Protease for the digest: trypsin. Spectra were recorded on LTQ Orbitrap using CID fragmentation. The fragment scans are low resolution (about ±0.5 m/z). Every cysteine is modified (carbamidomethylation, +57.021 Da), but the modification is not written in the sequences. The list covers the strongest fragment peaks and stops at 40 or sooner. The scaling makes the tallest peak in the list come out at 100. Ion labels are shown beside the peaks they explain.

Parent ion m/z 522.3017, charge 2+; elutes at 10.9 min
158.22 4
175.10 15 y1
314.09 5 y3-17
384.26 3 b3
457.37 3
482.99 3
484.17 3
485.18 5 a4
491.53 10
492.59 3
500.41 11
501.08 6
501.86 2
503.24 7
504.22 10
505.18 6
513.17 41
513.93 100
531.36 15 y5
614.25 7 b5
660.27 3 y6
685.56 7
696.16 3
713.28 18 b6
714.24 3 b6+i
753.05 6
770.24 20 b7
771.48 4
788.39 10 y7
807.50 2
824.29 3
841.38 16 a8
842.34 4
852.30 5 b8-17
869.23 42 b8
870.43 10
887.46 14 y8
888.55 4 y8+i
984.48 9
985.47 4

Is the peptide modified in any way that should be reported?
Modifications to report: none.

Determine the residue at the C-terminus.
R, arginine.

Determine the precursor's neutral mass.
1042.589 Da [(m/z − 1.00728) × 2].

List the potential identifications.
RVQETVGVR
Match confidence: high, 99%

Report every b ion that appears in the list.
b3, b5, b6, b7 and b8.

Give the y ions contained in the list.
y1, y5, y6, y7 and y8.

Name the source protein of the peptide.
Adenylosuccinate synthetase (purA, A0A2T5IIK2), residues 87 to 95.

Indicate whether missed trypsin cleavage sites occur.
1 in total, after R1.